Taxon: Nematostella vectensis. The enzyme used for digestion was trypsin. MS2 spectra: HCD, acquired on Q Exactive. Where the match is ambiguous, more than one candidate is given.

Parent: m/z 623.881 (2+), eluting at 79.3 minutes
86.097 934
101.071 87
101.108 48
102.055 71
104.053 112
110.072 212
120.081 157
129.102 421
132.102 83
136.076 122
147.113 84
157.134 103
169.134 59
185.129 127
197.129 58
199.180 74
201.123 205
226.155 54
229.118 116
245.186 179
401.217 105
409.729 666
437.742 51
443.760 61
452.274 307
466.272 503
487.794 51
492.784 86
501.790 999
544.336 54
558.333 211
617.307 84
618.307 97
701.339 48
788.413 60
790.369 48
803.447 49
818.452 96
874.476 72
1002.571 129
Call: KPVGLAHDIALI
Confidence: very strong, 99%
Could also be: none in contention
Molecular formula: C58H99N15O15
Matched intensity: 71%
Source protein: Uncharacterized protein (NEMVEDRAFT_v1g170524, A7SGX2)
Species: Nematostella vectensis
Neutral mass: 1245.747 Da
What each peak is:
m/z 86.097: imm(L/I)
m/z 101.108: a1
m/z 110.072: imm(H)
m/z 132.102: y1
m/z 157.134: LA-28 internal
m/z 169.134: PV-28 internal
m/z 185.129: LA internal
m/z 197.129: PV internal
m/z 201.123: DI-28 internal
m/z 226.155: b2
m/z 229.118: DI internal
m/z 245.186: y2
m/z 401.217: b8-17^2
m/z 409.729: b8^2
m/z 466.272: b9^2
m/z 492.784: b10-18^2
m/z 501.790: b10^2
m/z 544.336: y5
m/z 558.333: b11^2
m/z 818.452: b8
m/z 1002.571: b10